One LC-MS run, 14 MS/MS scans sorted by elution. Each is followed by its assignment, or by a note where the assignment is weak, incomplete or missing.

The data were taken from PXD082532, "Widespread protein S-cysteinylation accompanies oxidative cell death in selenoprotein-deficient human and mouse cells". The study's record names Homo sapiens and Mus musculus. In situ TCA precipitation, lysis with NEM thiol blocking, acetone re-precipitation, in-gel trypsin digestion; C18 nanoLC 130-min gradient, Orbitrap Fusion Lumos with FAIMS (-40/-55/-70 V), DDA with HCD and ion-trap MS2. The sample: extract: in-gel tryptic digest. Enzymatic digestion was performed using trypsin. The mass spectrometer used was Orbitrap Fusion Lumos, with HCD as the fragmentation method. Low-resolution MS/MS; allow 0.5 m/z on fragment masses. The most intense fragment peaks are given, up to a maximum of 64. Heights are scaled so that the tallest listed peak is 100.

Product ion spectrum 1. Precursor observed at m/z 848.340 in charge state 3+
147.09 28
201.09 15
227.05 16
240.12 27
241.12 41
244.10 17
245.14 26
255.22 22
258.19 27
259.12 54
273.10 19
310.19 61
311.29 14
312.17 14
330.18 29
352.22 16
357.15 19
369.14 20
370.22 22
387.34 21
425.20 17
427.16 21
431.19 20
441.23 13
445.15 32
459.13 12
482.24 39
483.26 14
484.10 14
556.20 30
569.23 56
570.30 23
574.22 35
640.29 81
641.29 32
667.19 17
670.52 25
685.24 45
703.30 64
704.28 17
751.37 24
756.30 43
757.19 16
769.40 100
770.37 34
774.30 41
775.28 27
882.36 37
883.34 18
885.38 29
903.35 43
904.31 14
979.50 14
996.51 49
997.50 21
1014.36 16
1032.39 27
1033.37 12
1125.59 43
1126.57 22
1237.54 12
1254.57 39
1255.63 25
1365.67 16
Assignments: 147.09 (y1+), 245.14 (a2+), 273.10 (b2+), 310.19 (y2+), 330.18 (b3+), 425.20 (y3+), 427.16 (b4-H2O+), 445.15 (b4+), 482.24 (y4+), 483.26 (y4+ isotope), 556.20 (b5-H2O+), 569.23 (y5+), 570.30 (y5+ isotope), 574.22 (b5+), 640.29 (y6+), 641.29 (y6+ isotope), 685.24 (b6-H2O+), 703.30 (b6+), 704.28 (b6+ isotope), 751.37 (y7-H2O+), 756.30 (y13++ or b7-H2O+), 769.40 (y7+), 770.37 (y7+ isotope), 774.30 (b7+ or b13++), 882.36 (y8+), 883.34 (y8+ isotope), 885.38 (y15++ or b8-H2O+), 903.35 (b8+), 904.31 (b8+ isotope), 996.51 (y9+), 997.50 (y9+ isotope), 1014.36 (b9-H2O+), 1032.39 (b9+), 1033.37 (b9+ isotope), 1125.59 (y10+), 1126.57 (y10+ isotope), 1237.54 (y11-NH3+), 1254.57 (y11+), 1255.63 (y11+ isotope)
Interpretation: (ac)-TEGDEEAEEEQEENLEASGDYK
Certainty: medium, 70%
Not ruled out: none of these (very low, 30%)
Measured neutral mass: 2541.998 Da

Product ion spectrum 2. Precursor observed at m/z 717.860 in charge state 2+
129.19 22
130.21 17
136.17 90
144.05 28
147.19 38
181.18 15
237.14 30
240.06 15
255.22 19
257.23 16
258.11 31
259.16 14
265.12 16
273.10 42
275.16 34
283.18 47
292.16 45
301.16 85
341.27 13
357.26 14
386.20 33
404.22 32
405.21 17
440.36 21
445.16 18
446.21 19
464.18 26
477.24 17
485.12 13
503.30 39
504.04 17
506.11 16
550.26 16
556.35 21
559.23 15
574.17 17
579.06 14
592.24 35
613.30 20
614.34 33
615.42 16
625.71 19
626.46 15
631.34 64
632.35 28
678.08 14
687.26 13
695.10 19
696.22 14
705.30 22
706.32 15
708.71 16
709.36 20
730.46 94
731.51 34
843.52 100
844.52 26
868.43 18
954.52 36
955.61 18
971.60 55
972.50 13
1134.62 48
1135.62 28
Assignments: 136.17 (immonium Y), 144.05 (a1+), 147.19 (y1+), 257.23 (y2-H2O+), 258.11 (y2-NH3+), 273.10 (a2+), 275.16 (y2+), 283.18 (b2-H2O+), 301.16 (b2+), 386.20 (y3-H2O+), 404.22 (y3+), 446.21 (b3-H2O+), 464.18 (b3+), 503.30 (y4+), 574.17 (b4-H2O+), 592.24 (b4+), 613.30 (y5-H2O+), 631.34 (y5+), 687.26 (b5-H2O+), 705.30 (b5+), 730.46 (y6+), 731.51 (y6+ isotope), 843.52 (y7+), 844.52 (y7+ isotope), 971.60 (y8+), 972.50 (y8+ isotope), 1134.62 (y9+), 1135.62 (y9+ isotope)
Interpretation: (ac)-EEYQLVQVEQK
Certainty: fairly high, 85%
Not ruled out: none of these (very low, 15%)
Theoretical neutral mass: 1433.7038 Da; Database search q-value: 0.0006; Measured neutral mass: 1433.705 Da

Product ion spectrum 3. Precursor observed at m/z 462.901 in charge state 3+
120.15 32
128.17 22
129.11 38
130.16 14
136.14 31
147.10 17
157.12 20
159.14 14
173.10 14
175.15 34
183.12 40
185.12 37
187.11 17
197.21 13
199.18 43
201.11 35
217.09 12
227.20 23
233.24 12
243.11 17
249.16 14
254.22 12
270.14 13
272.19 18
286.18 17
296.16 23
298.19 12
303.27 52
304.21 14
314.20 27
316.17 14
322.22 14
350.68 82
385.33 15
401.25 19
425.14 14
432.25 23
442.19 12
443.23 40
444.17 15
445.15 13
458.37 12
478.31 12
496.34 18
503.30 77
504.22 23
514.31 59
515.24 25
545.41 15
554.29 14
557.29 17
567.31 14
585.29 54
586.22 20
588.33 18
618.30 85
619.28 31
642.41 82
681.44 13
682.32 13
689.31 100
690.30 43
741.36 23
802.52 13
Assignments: 157.12 (y1-H2O+), 173.10 (a2+), 175.15 (y1+), 183.12 (b2-H2O+), 201.11 (b2+), 286.18 (a3+ or y2-NH3+), 296.16 (b3-H2O+), 303.27 (y2+), 314.20 (b3+), 385.33 (b8++), 432.25 (y3+), 443.23 (b4+), 444.17 (b4+ isotope), 478.31 (b10++), 503.30 (y4+), 504.22 (y4+ isotope), 514.31 (b5+), 515.24 (b5+ isotope), 567.31 (b6-H2O+), 585.29 (b6+), 586.22 (b6+ isotope), 618.30 (y5+), 619.28 (y5+ isotope), 689.31 (y6+), 690.30 (y6+ isotope), 802.52 (y7+)
Interpretation: (ac)-ASLEAAIADAEQR
Certainty: fairly high, 85%
Not ruled out: none of these (very low, 15%)
Theoretical neutral mass: 1385.6787 Da; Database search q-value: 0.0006; Measured neutral mass: 1385.681 Da

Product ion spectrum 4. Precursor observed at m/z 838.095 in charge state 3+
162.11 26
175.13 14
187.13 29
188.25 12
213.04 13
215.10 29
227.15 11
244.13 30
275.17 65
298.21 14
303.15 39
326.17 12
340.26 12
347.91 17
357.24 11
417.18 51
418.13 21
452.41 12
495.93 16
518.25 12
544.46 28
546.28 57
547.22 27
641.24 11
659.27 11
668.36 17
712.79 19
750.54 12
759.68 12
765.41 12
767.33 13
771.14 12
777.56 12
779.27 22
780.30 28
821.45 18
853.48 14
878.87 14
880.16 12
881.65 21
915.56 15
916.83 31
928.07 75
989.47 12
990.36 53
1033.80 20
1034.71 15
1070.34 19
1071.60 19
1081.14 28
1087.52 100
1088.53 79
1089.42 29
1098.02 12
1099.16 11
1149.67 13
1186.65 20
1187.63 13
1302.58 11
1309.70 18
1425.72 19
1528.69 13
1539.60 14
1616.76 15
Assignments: 175.13 (y1+), 275.17 (a2+), 303.15 (b2+), 417.18 (y3+ or b3+), 495.93 (y8++), 518.25 (a4+), 544.46 (y9++), 546.28 (b4+), 547.22 (b4+ isotope), 641.24 (b5-H2O+), 659.27 (b5+), 821.45 (y14++ or b14-H2O++), 853.48 (y7+), 878.87 (y15++), 990.36 (y8+), 1087.52 (y9+), 1088.53 (y9+ isotope), 1186.65 (y10+), 1187.63 (y10+ isotope), 1425.72 (b12+), 1528.69 (y13+)
Interpretation: (+26)-IYNEIPDINLDVPHSYSVLER
Certainty: fairly high, 85%
Not ruled out: none of these (very low, 15%)
Theoretical neutral mass: 2511.2646 Da; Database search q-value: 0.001; Measured neutral mass: 2511.263 Da

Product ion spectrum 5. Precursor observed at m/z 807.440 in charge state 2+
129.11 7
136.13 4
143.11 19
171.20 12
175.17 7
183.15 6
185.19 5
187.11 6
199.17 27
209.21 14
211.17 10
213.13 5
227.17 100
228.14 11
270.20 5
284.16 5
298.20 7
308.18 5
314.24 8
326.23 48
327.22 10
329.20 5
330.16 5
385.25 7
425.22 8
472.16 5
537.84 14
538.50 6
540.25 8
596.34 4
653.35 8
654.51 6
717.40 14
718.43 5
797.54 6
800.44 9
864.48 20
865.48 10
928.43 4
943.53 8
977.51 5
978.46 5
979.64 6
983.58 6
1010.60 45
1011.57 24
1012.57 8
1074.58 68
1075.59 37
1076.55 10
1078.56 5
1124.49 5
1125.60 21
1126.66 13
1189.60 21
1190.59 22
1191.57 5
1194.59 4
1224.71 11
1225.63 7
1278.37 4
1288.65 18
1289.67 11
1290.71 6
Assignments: 175.17 (y1+), 199.17 (a2+), 209.21 (b2-H2O+), 227.17 (b2+), 270.20 (y2-H2O+), 298.20 (a3+), 308.18 (b3-H2O+), 326.23 (b3+), 385.25 (y3+), 425.22 (b4+), 537.84 (y9++), 540.25 (b5+), 717.40 (y6+), 718.43 (y6+ isotope), 864.48 (y7+), 865.48 (y7+ isotope), 977.51 (y8+), 1074.58 (y9+), 1075.59 (y9+ isotope), 1189.60 (y10+), 1288.65 (y11+), 1289.67 (y11+ isotope)
Interpretation: (ac)-LAVVDPLFGM(ox)QPIR
Certainty: medium, 75%
Not ruled out: none of these (very low, 25%)
Measured neutral mass: 1612.865 Da

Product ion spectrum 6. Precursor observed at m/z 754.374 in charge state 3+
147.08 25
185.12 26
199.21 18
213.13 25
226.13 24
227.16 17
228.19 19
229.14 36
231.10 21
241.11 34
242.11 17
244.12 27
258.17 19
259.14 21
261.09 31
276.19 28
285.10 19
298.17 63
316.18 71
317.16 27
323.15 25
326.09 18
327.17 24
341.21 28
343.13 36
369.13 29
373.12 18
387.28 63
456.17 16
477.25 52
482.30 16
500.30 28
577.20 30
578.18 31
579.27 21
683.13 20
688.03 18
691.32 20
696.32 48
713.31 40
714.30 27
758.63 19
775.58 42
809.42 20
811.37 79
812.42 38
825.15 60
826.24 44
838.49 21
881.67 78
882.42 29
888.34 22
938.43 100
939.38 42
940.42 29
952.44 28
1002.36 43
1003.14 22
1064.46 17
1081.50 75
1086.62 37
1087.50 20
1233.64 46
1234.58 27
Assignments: 147.08 (y1+), 231.10 (a2+), 241.11 (b2-H2O+), 258.17 (y2-H2O+), 259.14 (b2+), 276.19 (y2+), 316.18 (b3+), 369.13 (b4-H2O+), 373.12 (y3-H2O+), 387.28 (b4+), 482.30 (b5-H2O+), 500.30 (b5+), 577.20 (y4+), 683.13 (y10++), 775.58 (y12++), 809.42 (b8-NH3+), 811.37 (y6+), 812.42 (y6+ isotope), 825.15 (y13++), 881.67 (y14++), 938.43 (y15++), 1002.36 (y17++), 1086.62 (y8+), 1087.50 (y8+ isotope), 1233.64 (y9+), 1234.58 (y9+ isotope)
Interpretation: (ac)-TDGALLVNAMFFKPHWDEK
Certainty: medium, 75%
Not ruled out: none of these (very low, 25%)
Measured neutral mass: 2260.100 Da

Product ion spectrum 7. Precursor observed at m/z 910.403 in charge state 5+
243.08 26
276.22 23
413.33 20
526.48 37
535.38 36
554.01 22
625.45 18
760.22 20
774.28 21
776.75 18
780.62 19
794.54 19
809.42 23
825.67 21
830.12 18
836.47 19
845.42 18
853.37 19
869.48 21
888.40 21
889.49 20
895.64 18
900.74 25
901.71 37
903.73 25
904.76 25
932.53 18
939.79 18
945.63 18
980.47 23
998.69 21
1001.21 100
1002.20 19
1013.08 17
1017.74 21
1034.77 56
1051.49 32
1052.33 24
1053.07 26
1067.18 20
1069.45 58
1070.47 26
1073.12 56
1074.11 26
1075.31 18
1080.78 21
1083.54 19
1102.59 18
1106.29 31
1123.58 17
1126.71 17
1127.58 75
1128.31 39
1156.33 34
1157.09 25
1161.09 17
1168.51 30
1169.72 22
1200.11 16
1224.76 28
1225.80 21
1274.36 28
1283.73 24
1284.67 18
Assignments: 243.08 (b2+), 276.22 (y2+), 535.38 (b9++), 774.28 (b13++), 794.54 (b21+++), 853.37 (b7+), 1001.21 (b17++ or y26+++), 1034.77 (y27+++), 1051.49 (b9-H2O+), 1052.33 (b9-H2O+ isotope), 1069.45 (b9+), 1070.47 (b9+ isotope), 1073.12 (y28+++), 1083.54 (y8+), 1127.58 (y19++), 1156.33 (y20++), 1168.51 (b10+), 1224.76 (y21++), 1274.36 (y22++), 1283.73 (y10+), 1284.67 (y10+ isotope)
Interpretation: NQNVHMESEVYDTPENIVHGSGSQLFDHVAEC(nem)LGDFM(ox)EK as its M+1 isotope
Certainty: fairly high, 85%
Not ruled out: none of these (very low, 15%)
Theoretical neutral mass: 4545.9788 Da; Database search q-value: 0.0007; Measured neutral mass: 4546.979 Da (M+1 peak)

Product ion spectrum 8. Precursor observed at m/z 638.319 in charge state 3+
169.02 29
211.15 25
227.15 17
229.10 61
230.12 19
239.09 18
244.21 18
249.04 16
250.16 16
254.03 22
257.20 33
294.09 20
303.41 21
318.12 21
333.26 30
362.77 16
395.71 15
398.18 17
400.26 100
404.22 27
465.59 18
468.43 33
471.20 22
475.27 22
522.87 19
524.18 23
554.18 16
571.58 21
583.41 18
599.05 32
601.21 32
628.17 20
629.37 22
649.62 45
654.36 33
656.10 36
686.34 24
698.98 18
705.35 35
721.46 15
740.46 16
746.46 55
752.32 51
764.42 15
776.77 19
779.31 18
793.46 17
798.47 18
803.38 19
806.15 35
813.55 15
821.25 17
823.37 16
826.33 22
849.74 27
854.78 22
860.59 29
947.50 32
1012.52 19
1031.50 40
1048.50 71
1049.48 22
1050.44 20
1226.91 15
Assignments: 229.10 (a2+), 239.09 (b2-H2O+), 257.20 (b2+), 400.26 (y4+), 404.22 (b3+), 471.20 (y5+), 475.27 (b4+), 746.46 (y7+), 752.32 (b6+), 806.15 (b14++), 860.59 (y8+), 947.50 (y9+), 1048.50 (y10+), 1049.48 (y10+ isotope)
Interpretation: (ac)-DVFANYLTSNFQAPGVK
Certainty: medium, 80%
Not ruled out: none of these (very low, 20%)
Measured neutral mass: 1911.935 Da

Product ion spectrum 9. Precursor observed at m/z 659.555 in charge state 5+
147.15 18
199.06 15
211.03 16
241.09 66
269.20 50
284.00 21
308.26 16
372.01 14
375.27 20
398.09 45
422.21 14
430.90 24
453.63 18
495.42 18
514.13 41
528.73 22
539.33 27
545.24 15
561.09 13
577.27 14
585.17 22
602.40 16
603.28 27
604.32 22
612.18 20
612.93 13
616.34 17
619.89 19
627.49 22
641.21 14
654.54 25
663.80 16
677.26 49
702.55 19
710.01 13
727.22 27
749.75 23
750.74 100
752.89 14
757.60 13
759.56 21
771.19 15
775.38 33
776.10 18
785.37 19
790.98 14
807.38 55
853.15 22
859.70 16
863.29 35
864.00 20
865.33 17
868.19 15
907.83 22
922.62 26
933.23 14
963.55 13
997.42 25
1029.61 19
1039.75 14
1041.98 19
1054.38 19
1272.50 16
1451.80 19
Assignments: 147.15 (y1+), 241.09 (a2+), 269.20 (b2+), 398.09 (b3+), 545.24 (y5+), 616.34 (y6+), 619.89 (b10++), 627.49 (y11++), 677.26 (y12++), 750.74 (y13++), 776.10 (b14-H2O++), 785.37 (b14++), 807.38 (y14++), 863.29 (y15++), 963.55 (b8-H2O+), 1451.80 (b13-H2O+)
Interpretation: (ac)-LLELLGHYQESGSVIIFVDKQEHADGLLK
Certainty: very low, 35%
Not ruled out: none of these (medium, 65%)
Measured neutral mass: 3292.739 Da

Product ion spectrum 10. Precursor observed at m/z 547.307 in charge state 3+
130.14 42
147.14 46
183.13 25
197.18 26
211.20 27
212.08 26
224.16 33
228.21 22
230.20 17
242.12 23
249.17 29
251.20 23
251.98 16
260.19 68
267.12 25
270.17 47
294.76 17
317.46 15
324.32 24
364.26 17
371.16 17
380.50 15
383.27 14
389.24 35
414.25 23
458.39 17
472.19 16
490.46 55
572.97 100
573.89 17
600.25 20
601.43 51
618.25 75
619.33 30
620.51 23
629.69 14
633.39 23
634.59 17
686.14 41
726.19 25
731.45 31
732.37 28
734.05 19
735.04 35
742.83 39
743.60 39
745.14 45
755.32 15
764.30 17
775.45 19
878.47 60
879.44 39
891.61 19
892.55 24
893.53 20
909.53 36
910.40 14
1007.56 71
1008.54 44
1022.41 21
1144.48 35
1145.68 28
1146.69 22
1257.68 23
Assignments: 147.14 (y1+), 242.12 (a2+), 260.19 (y2+), 270.17 (b2+), 317.46 (b5++), 371.16 (y3-H2O+), 383.27 (b3+), 389.24 (y3+), 490.46 (y4+), 572.97 (y9++), 600.25 (y5-H2O+), 618.25 (y5+), 619.33 (y5+ isotope), 629.69 (y10++), 633.39 (b5+), 686.14 (y11++), 731.45 (y6+), 734.05 (y12-H2O++), 742.83 (y12++), 878.47 (y7+), 879.44 (y7+ isotope), 909.53 (b7+), 910.40 (b7+ isotope), 1007.56 (y8+), 1008.54 (y8+ isotope), 1144.48 (y9+), 1257.68 (y10+)
Interpretation: (ac)-LNLLHEFLQTEIK
Certainty: medium, 80%
Not ruled out: none of these (very low, 20%)
Measured neutral mass: 1638.899 Da

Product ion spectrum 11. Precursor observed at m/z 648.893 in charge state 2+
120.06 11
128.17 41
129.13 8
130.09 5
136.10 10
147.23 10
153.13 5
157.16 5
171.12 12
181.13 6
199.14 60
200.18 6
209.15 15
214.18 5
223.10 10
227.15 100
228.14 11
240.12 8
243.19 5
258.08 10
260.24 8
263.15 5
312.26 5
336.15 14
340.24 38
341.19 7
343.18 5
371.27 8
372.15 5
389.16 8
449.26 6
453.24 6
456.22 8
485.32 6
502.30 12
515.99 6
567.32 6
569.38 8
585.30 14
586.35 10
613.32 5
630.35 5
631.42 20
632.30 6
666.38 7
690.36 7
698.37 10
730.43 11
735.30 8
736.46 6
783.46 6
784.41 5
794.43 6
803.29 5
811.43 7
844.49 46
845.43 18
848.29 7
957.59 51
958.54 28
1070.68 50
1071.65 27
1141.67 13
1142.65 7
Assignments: 128.17 (a1+), 147.23 (y1+), 199.14 (a2+), 209.15 (b2-H2O+), 227.15 (b2+), 243.19 (y2-NH3+), 260.24 (y2+), 312.26 (a3+), 340.24 (b3+), 371.27 (y3-H2O+), 389.16 (y3+), 453.24 (b4+), 485.32 (y4-NH3+), 502.30 (y4+), 567.32 (b5+), 613.32 (y5-H2O+), 631.42 (y5+), 632.30 (y5+ isotope), 666.38 (b6+), 730.43 (y6+), 844.49 (y7+), 845.43 (y7+ isotope), 957.59 (y8+), 958.54 (y8+ isotope), 1070.68 (y9+), 1071.65 (y9+ isotope), 1141.67 (y10+), 1142.65 (y10+ isotope)
Interpretation: (ac)-IALLNVELELK
Certainty: fairly high, 85%
Not ruled out: none of these (very low, 15%)
Theoretical neutral mass: 1295.7701 Da; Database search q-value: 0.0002; Measured neutral mass: 1295.771 Da

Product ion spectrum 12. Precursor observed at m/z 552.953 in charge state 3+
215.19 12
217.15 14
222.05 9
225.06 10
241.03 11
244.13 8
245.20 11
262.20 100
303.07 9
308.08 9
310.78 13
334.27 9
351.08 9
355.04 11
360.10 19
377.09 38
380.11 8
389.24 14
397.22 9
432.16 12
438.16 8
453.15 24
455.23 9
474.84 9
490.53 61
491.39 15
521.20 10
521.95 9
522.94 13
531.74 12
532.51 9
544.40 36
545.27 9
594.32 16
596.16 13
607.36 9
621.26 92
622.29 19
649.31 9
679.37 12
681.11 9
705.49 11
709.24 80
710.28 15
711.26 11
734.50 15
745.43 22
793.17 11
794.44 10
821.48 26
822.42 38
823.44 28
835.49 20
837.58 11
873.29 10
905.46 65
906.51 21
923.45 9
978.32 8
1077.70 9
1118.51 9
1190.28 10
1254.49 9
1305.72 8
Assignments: 244.13 (y2-H2O+), 262.20 (y2+), 360.10 (y3-NH3+), 377.09 (y3+), 474.84 (y8++), 490.53 (y4+), 491.39 (y4+ isotope), 521.20 (b4-H2O+), 531.74 (y9++), 596.16 (b5+), 621.26 (y5+), 622.29 (y5+ isotope), 709.24 (b6+), 710.28 (b6+ isotope), 734.50 (y6+), 822.42 (b7+), 835.49 (y7+), 905.46 (b8-H2O+), 906.51 (b8-H2O+ isotope), 923.45 (b8+), 1118.51 (y10+)
Interpretation: (ac)-DLMHGLITLMLDSR
Certainty: medium, 65%
Not ruled out: none of these (very low, 35%)
Measured neutral mass: 1655.837 Da

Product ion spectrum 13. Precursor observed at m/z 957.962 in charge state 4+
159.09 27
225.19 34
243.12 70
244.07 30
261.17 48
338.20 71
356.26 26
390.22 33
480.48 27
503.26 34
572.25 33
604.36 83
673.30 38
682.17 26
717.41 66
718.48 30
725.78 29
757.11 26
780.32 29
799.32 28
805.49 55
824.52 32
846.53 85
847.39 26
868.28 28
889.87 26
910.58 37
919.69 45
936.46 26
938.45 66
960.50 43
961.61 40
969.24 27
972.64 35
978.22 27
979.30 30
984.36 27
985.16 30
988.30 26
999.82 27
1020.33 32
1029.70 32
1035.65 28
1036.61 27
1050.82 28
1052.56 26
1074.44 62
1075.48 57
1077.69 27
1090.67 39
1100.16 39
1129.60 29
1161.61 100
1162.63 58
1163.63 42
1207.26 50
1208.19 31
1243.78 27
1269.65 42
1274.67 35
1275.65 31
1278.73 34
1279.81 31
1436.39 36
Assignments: 243.12 (b2+), 261.17 (y3+), 338.20 (b3-H2O+ or b6++), 356.26 (b3+), 390.22 (y4+), 480.48 (y9++), 503.26 (y5+), 604.36 (y6+), 717.41 (y7+), 718.48 (y7+ isotope), 846.53 (y8+), 847.39 (y8+ isotope), 938.45 (y18++), 969.24 (b17-H2O++), 978.22 (b17++), 1035.65 (b18++), 1074.44 (y10+), 1100.16 (b19++), 1161.61 (y11+), 1162.63 (y11+ isotope), 1207.26 (b21++), 1274.67 (y12+), 1275.65 (y12+ isotope)
Interpretation: (ac)-LSIMTSENHLNNSDKEVDEVDAALSDLEITLEGGK
Certainty: medium, 75%
Not ruled out: none of these (very low, 25%)
Measured neutral mass: 3827.819 Da

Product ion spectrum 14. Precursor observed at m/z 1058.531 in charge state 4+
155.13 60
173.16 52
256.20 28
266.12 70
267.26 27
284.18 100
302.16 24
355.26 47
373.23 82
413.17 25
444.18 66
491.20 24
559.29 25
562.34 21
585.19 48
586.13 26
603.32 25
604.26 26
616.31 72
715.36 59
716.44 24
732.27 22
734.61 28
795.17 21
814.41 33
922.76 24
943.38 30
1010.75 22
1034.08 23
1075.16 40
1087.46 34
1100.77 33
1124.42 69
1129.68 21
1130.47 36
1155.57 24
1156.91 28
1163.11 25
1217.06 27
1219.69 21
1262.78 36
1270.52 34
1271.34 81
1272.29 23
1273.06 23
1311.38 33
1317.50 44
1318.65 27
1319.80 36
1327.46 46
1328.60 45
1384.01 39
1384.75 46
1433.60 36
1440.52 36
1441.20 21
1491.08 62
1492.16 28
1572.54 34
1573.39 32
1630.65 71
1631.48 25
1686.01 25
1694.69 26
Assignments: 256.20 (a2+), 266.12 (b2-H2O+), 284.18 (b2+), 355.26 (b3+), 373.23 (y3+), 444.18 (y4+), 559.29 (y5+), 585.19 (b5+), 616.31 (y6+), 715.36 (y7+), 716.44 (y7+ isotope), 732.27 (b6+), 814.41 (y8+), 943.38 (y9+), 1100.77 (y20++), 1129.68 (y30+++), 1156.91 (y21++), 1219.69 (y11+), 1270.52 (y23++), 1318.65 (y12+), 1327.46 (y24++), 1384.01 (y25++), 1433.60 (y13+), 1440.52 (y26++), 1491.08 (y27++), 1572.54 (y28++)
Interpretation: (ac)-LQADDFLQDYTLLINILHSEDLGKDVEFEVVGDAPEK
Certainty: fairly high, 85%
Not ruled out: none of these (very low, 15%)
Theoretical neutral mass: 4230.0896 Da; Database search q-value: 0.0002; Measured neutral mass: 4230.095 Da